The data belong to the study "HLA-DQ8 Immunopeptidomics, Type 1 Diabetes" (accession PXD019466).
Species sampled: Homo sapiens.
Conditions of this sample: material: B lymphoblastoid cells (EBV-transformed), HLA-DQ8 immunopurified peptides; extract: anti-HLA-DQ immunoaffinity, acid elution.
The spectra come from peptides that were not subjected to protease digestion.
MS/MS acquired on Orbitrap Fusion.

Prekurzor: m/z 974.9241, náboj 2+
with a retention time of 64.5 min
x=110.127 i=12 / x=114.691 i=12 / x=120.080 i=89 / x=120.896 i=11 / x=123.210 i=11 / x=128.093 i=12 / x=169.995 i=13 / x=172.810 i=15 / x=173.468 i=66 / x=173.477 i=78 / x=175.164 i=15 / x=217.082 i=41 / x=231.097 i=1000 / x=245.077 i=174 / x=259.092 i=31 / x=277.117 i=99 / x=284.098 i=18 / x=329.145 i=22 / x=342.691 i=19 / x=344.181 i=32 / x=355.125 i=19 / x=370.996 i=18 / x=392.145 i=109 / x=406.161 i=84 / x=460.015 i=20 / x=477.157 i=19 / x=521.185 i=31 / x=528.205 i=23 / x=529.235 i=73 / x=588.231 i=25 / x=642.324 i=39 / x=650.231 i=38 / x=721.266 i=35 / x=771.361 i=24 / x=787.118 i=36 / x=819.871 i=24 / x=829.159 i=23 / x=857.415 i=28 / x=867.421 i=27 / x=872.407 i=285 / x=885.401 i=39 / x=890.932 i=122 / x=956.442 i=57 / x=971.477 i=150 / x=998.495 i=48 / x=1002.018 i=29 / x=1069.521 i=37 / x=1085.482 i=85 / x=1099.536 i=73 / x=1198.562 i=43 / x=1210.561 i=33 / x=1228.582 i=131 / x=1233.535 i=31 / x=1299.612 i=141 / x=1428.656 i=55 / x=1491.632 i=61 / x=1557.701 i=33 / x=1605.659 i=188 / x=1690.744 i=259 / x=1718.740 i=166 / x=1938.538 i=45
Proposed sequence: DEFEEAEQVREENLPD 0.99
Modifications: none | Calculated monoisotopic mass: 1947.8334 Da | Precursor mass error: +0.1 ppm | Matched intensity: 76% | Bond coverage: 12 of 15 | Taxon: Homo sapiens | Order not shown by the fragments: D1-E2, P15-D16
Matched peaks:
231.097  y2
872.407  y7
1690.744  a14
1605.659  b13
245.077  b2
1718.740  b14
971.477  y8
1299.612  y11
1228.582  y10
392.145  b3
277.117  internal EF
120.080  imm. F
406.161  internal EFE
529.235  internal REEN
1099.536  y9
1491.632  b12
1428.656  y12
217.082  a2
650.231  b5
721.266  b6
1210.561  y10-18
1557.701  y13
344.181  y3
521.185  b4
1233.535  b10
259.092  internal EE
329.145  internal AEQ